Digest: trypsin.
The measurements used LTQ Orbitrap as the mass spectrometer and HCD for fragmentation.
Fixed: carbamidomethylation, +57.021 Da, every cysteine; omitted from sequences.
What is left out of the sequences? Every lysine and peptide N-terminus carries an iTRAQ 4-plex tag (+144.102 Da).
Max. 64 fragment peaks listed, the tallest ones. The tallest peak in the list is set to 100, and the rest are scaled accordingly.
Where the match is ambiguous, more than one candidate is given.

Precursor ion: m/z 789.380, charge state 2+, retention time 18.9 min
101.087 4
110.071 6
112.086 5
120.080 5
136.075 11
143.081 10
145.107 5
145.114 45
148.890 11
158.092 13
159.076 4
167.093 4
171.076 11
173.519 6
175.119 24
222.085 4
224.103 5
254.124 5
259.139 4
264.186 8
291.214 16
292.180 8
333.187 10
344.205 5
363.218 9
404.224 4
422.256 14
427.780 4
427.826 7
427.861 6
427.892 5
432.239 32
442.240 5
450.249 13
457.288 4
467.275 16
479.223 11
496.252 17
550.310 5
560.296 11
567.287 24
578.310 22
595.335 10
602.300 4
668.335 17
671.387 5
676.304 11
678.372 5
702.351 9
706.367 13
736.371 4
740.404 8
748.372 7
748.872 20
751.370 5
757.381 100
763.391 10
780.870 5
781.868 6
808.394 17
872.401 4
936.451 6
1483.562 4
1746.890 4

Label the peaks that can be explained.
175.119 -> y1 +R, 333.187 -> y3 +GT, 496.252 -> y4 +Y, 567.287 -> y5 +A, 668.335 -> y6 +T, 872.401 -> y8 +GM[+15.9949], 292.180 -> b1 +F, 363.218 -> b2 +A, 450.249 -> b3 +S, 578.310 -> b4 +Q, 706.367 -> b5 +Q, 763.391 -> b6 +G, 158.092 -> y1-NH3, 259.139 -> y2-NH3, 479.223 -> y4-NH3, 808.394 -> y8-CH4SO, 432.239 -> b3-H2O, 560.296 -> b4-H2O, 264.186 -> a1, 422.256 -> a3, 550.310 -> a4, 678.372 -> a5, 757.381 -> parent-CH4SO^2+, 780.870 -> parent-NH3^2+, 112.086 -> imm(R-NH3), 120.080 -> imm(F), 136.075 -> imm(Y)

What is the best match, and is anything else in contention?
FASQQGM[+15.9949]TAYGTR, 0.99

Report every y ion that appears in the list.
y1, y3, y4, y5, y6 and y8.

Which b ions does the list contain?
b1, b2, b3, b4, b5 and b6.

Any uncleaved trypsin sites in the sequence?
Count: 0.